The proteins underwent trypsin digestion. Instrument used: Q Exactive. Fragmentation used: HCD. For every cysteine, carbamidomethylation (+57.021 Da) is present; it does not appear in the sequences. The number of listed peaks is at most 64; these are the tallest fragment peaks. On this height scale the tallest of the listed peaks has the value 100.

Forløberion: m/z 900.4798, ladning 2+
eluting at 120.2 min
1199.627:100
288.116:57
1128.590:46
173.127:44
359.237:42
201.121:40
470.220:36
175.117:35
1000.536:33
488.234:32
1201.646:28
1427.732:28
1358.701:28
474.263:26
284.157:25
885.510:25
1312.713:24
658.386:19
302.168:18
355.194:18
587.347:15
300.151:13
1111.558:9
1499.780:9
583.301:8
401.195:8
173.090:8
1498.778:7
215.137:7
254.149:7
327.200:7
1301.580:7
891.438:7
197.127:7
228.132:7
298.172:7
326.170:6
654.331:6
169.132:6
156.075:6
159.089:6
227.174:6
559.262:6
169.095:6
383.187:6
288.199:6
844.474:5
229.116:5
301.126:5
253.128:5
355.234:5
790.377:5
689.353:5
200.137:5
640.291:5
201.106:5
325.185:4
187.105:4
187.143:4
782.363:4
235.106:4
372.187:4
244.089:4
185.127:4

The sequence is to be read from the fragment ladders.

For the precursor at m/z 900.4798 in charge state 2+, the neutral mass is 1798.945 Da.

From a start of water plus a proton (19.018), the y ions read from the C-terminal end:
y1 175.117: +156.099 = R
y2 288.199: +113.082 = L/I
y3 359.237: +71.038 = A
y4 474.263: +115.026 = D
y5 587.347: +113.084 = L/I
y6 658.386: +71.039 = A
y8 885.510: +227.124 = possibly A + R, or L/I + N, or Q + V (order not shown)
y9 1000.536: +115.026 = D
y10 1128.590: +128.054 = Q
y11 1199.627: +71.037 = A
y12 1312.713: +113.086 = L/I
y13 1427.732: +115.019 = D
y14 1498.778: +71.046 = A
Step from the last y ion to MH+: 301.17 = a gap (residues unknown)

Stepping through the b ions from the N-terminus, beginning from a proton (1.007):
b2 201.121: +200.114 = possibly L/I + S, or T + V (order not shown)
b3 302.168: +101.047 = T
b ion 488.234: +186.066 = possibly W, or A + D, or E + G (order not shown)

The steps fix [200.114 Da]TADLAQD[227.124 Da]ALDALR, where a mass stands for residues that they leave open. Any L could be I.

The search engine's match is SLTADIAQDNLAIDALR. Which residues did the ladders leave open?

SL weighs 200.116, for the gap of 200.114.
NL weighs 227.127, for the gap of 227.124.
The whole peptide comes to 1798.942 Da, against 1798.945 measured.

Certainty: 0.99
Matched peaks:
internal TA 173.09
a2 173.13
y1 175.12
internal IA 185.13
internal LT-28 187.14
internal LT-18 197.13
internal NL-28 200.14
b2 201.12
internal LT 215.14
internal NL 228.13
internal DI 229.12
internal QD 244.09
b3-18 284.16
internal TAD 288.12
y2 288.20
internal ADI 300.15
b3 302.17
b4-18 355.19
y3 359.24
b5-18 470.22
y4 474.26
b5 488.23
b6-18 583.30
y5 587.35
y6 658.39
y8 885.51
y9 1000.54
y10-17 1111.56
y10 1128.59
y11 1199.63
y12 1312.71
y13 1427.73
y14 1498.78
y14 M+1 1499.78